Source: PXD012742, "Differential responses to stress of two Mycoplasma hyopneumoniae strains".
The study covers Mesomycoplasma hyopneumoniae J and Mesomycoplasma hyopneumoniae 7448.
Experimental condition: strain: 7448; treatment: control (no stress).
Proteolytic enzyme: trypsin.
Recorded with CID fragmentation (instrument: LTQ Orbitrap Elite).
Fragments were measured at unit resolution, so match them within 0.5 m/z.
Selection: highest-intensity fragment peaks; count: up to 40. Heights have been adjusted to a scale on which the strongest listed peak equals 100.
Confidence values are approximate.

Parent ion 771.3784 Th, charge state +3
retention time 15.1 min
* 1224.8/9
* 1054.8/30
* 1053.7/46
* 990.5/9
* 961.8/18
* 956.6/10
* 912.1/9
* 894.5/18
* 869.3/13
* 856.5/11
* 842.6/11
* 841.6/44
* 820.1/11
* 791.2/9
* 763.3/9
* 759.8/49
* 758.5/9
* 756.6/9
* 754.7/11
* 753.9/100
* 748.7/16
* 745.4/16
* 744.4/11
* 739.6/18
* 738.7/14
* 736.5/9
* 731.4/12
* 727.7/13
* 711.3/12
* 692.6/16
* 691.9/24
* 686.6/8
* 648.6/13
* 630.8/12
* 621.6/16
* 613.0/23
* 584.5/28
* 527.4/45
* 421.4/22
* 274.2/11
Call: TTTSPSQNLSQNPDPNQIDVR
Probability correct: 0.99
Molecular formula: C94H154N30O38; Theoretical neutral mass: 2311.1040 Da; Precursor error: +4.0 ppm; Explained intensity: 49%; Backbone bonds with an ion: 10 of 20; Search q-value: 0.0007; Precursor neutral mass: 2311.113 Da; Stretches of unproven order: T1-S4, P5-N8, N16-D19, V20-R21
Fragment assignments:
mz,ion
274.2,y2
744.4,y6
841.6,y7
421.4,y7²⁺
956.6,y8
1053.7,y9
527.4,y9²⁺
584.5,y10²⁺
648.6,y11²⁺
691.9,y12²⁺
748.7,y13²⁺
961.8,y17²⁺
736.5,b14²⁺
739.6,y13-H2O²⁺
621.6,b12-H2O²⁺
630.8,b12²⁺ or y5
842.6,y7 isotope
1054.8,y9 isotope